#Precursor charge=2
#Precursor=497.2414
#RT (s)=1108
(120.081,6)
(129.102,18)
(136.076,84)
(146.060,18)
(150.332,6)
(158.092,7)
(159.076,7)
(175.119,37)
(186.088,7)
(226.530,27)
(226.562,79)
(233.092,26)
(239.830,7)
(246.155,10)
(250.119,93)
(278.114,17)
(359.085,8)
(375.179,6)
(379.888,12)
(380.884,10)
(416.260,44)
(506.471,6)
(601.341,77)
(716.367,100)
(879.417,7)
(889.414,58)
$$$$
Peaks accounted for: 136.08 (Y immonium), 158.09 (y1-NH3+), 175.12 (y1+), 186.09 (int GQ), 246.16 (y2+), 250.12 (a2+), 278.11 (b2+), 416.26 (y4+), 601.34 (y6+), 716.37 (y7+), 879.42 (y8+)
Proposed peptides:
1. NYDGQGLAR (99%)
PTMs: none
Explained intensity: 62%
Backbone bonds with an ion: 6 of 8
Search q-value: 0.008
Order taken from the database: G4-Q5, G6-L7

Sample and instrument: Proteolysis: trypsin. Spectra were recorded on Orbitrap Exploris 480 using HCD fragmentation.